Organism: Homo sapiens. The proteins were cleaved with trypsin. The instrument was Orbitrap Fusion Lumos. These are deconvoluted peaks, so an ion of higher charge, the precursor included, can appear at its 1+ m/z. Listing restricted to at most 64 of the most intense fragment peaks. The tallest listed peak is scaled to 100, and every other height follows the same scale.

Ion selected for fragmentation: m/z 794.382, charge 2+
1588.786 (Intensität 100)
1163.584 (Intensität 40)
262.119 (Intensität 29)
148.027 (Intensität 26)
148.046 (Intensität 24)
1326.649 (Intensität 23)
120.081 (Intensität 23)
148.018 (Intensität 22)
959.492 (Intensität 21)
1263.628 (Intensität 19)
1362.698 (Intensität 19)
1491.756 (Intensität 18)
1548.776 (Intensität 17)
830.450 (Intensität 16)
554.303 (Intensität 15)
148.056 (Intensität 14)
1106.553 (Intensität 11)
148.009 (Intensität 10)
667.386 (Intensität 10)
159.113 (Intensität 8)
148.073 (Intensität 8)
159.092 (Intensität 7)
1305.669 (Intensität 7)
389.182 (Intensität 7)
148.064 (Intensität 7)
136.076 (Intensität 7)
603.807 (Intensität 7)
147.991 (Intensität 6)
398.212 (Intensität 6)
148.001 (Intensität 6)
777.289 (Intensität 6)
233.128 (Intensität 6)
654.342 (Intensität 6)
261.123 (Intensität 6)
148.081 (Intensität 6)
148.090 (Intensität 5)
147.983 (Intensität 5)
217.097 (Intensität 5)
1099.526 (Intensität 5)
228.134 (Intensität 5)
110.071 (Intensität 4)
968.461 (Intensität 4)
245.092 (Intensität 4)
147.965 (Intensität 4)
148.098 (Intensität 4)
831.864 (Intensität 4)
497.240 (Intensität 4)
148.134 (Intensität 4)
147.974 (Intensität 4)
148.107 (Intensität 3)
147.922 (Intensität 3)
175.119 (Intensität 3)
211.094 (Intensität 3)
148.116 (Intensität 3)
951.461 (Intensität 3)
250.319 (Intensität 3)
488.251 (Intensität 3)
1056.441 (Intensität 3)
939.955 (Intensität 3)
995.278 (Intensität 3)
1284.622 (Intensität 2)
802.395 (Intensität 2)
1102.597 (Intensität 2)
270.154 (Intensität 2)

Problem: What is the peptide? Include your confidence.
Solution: FNYGFEYLGVQDK(+8.01)
Est. probability: 99%
Competing matches: n/a

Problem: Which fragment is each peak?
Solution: 120.081 is Imm-F | 136.076 is Imm-Y | 245.092 is b2-NH3 | 262.119 is b2 | 270.154 is y2 | 398.212 is y3 | 554.303 is y5 | 667.386 is y6 | 830.450 is y7 | 959.492 is y8 | 1106.553 is y9 | 1163.584 is y10 | 1326.649 is y11

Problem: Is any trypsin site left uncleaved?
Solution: No missed cleavages.